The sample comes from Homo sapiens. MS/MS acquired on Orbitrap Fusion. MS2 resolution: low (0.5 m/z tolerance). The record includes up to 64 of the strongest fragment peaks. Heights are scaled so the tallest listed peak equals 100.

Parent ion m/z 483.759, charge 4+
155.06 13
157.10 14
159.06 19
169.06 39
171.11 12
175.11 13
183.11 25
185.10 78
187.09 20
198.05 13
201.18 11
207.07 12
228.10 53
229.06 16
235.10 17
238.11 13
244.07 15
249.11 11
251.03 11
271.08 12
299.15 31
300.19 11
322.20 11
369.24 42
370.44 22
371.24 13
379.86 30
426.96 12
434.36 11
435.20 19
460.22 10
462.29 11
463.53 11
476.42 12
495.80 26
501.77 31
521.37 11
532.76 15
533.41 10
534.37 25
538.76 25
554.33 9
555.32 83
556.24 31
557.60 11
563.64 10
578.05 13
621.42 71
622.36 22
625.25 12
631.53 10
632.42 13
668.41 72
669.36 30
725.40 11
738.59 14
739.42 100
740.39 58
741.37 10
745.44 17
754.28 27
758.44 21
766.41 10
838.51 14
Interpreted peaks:
- y1 +R(+10.01), 185.10
- y2 +H, 322.20
- y3 +L, 435.20
- y4 +V, 534.37
- y5 +S, 621.42
- y6 +H, 758.44
- y9^2+ +AVL, 521.37
- y10^2+ +L, 578.05
- y14^3+, 501.77
- b2 +EG, 187.09
- b3 +G, 244.07
- b2-H2O, 169.06
- a2, 159.06
- y5 13C, 622.36
Best candidate: EGGGEGGPHLAVLHSVLHR(+10.01)
Confidence: 99%
Modifications: a heavy SILAC label on R19 | Molecular formula: C77[13C]6H132N24[15N]4O25 | Matched intensity: 27% | Backbone bonds with an ion: 11 of 18 | Measured neutral mass: 1931.007 Da | Stretches of unproven order: E1-G2, G4-E5, G6-H9, A11-L13